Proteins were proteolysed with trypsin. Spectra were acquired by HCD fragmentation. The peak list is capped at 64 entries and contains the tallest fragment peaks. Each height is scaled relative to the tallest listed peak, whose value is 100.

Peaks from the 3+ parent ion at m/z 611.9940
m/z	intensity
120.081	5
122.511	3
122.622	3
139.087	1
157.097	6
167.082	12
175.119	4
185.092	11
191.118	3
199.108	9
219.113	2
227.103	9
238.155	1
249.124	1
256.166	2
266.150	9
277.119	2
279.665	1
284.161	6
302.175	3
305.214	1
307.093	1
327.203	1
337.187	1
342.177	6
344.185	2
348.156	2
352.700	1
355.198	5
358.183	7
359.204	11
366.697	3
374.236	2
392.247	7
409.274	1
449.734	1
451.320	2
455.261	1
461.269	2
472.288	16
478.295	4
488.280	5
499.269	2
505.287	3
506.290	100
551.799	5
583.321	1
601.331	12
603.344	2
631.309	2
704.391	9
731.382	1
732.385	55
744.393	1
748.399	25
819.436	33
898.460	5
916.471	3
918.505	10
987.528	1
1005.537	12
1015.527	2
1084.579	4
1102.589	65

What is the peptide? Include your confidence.
(tmtpro)-SNPEPSVAFELPSR (prob. 99%)

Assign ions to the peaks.
ion	m/z
F immonium	120.081
PS-CO internal	157.097
PS-H2O internal	167.082
y1	175.119
PS internal	185.092
AF-CO internal	191.118
PE-CO internal	199.108
AF internal	219.113
PE internal	227.103
FE-CO internal	249.124
PSV-H2O internal	266.150
FE internal	277.119
PSV internal	284.161
whole tag	305.214
y3-NH3	342.177
AFE internal	348.156
PSVA internal	355.198
y3	359.204
b1	392.247
y4-NH3	455.261
y4	472.288
a2	478.295
b2-H2O	488.280
b2	506.290
y10²⁺	551.799
y5-H2O	583.321
y5	601.331
b3	603.344
PSVAFE internal	631.309
a4	704.391
b4	732.385
y6	748.399
y7	819.436
b6-H2O	898.460
b6	916.471
y8	918.505
y9-H2O	987.528
y9	1005.537
y10-H2O	1084.579
y10	1102.589

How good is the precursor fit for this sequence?
The theoretical value, m/z 611.9937, yields a relative error of +0.5 ppm.

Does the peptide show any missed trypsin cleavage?
None were missed.